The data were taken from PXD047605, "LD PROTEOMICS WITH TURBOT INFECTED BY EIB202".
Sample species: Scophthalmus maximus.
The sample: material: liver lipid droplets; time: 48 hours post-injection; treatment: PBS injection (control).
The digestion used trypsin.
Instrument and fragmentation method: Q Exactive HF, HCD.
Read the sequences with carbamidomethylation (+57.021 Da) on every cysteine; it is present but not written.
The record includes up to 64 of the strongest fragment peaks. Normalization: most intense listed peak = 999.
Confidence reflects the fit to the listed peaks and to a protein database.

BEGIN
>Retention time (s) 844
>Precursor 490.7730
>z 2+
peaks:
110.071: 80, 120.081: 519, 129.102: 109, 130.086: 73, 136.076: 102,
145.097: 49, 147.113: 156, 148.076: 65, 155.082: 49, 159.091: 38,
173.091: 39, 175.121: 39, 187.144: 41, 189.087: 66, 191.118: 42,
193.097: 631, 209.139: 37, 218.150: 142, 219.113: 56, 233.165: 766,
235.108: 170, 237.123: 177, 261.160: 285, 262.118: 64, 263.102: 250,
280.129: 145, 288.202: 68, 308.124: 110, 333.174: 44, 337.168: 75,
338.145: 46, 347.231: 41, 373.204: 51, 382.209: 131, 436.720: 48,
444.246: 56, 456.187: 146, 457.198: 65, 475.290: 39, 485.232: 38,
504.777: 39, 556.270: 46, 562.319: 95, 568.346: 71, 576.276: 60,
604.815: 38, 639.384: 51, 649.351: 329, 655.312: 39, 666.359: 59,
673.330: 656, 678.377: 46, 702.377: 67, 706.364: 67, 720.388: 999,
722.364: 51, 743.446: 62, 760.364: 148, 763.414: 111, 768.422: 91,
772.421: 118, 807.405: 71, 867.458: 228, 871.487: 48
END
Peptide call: LFASSGATVK
Confidence in the match: 99%
Mods: none; Monoisotopic mass: 979.5338 Da; Error: -2.4 ppm; Share of listed intensity explained: 45%; Bond coverage: 7 of 9; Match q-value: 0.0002; Order not fixed by the main ion series: G6-A7, T8-V9
Peak identities: y1 147.113, y3 347.231, y5 475.290, y6 562.319, y7 649.351, y8 720.388, y9 867.458, b2 261.160, y1-H2O 129.102, y1-NH3 130.086, y8-H2O 702.377, a2 233.165, int(AT-CO) 145.097, int(AT-H2O) 155.082, int(AT) 173.091, int(FA-CO) 191.118, int(FA) 219.113, imm F 120.081